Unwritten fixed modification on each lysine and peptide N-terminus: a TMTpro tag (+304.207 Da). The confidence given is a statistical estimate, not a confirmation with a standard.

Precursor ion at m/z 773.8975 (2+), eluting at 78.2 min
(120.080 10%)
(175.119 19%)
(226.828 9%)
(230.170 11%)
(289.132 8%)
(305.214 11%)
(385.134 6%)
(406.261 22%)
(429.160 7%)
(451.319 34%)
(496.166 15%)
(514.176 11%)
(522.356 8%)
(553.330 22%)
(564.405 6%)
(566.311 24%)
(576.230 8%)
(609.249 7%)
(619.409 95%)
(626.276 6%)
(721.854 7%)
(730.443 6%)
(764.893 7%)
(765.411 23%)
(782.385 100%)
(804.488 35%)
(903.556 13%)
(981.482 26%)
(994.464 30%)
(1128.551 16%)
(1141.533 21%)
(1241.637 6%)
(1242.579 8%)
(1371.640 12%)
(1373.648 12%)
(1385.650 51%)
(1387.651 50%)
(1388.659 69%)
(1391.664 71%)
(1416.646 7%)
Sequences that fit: {"TFPDSEFLMR": "99%"}
Chemical formula: C64[13C]7H108N14[15N]2O20S
Theoretical neutral mass: 1545.7822 Da
Backbone bonds with an ion: 7 of 9
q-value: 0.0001
Observed mass: 1545.780 Da
Residues the ladder does not order: P3-D4, S5-E6
Labelled peaks:
175.119 → y1
566.311 → y4
782.385 → y6
994.464 → y8
1141.533 → y9
406.261 → b1
553.330 → b2
765.411 → b4
981.482 → b6
1128.551 → b7
1241.637 → b8
289.132 → y2-NH3
764.893 → parent-H2O²⁺
429.160 → int PDSE
576.230 → int PDSEF
120.080 → immonium F
305.214 → intact tag

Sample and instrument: Digested with trypsin. Acquisition instrument: Orbitrap Fusion Lumos.